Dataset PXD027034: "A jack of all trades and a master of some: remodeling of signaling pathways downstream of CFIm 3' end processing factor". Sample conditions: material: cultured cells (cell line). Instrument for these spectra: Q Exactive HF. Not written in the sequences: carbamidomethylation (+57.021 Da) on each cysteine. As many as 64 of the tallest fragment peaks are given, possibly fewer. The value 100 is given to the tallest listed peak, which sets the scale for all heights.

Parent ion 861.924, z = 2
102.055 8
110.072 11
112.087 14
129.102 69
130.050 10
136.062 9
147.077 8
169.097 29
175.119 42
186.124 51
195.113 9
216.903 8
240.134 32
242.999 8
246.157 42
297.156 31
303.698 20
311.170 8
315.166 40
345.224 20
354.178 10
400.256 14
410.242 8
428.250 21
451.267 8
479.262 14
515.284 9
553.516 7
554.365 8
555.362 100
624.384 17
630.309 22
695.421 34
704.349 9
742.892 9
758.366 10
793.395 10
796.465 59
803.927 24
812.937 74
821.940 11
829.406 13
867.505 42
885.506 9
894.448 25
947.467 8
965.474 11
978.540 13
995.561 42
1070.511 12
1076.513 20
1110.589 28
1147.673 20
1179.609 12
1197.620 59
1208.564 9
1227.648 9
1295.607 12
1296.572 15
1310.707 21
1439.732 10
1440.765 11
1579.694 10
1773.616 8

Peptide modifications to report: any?
Yes: phosphorylation on S11.

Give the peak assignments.
102.06,imm E
112.09,imm R-NH3
169.10,b2-NH3
175.12,y1
186.12,b2
246.16,y2
297.16,b3-H2O
315.17,b3
345.22,y3
400.26,a4
410.24,b4-H2O
428.25,b4
515.28,b5
555.36,y5
624.38,y6-H3PO4
630.31,b6
695.42,y7-H3PO4
704.35,y6-H2O
758.37,b7
793.40,y7
796.47,y8-H3PO4
812.94,parent-H3PO4++
829.41,b8
867.51,y9-H3PO4
894.45,y8
947.47,y9-H2O
965.47,y9
995.56,y10-H3PO4
1070.51,b11-H3PO4
1076.51,y10-NH3
1110.59,y11-H3PO4
1197.62,y12-H3PO4
1208.56,y11
1295.61,y12
1310.71,y13-H3PO4

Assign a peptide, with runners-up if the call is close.
GKELSDQATAS[+79.9663]PIVAR (near certain, 99%)

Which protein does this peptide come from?
WD repeat-containing protein 44 (WDR44, Q5JSH3), residues 86 to 101.

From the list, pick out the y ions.
y1, y2, y3, y5, y7, y8, y9, y11 and y12.

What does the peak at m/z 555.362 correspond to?
Ion: y5. m/z: 555.362. Corresponds to the last 5 residues (PIVAR), charge 1+.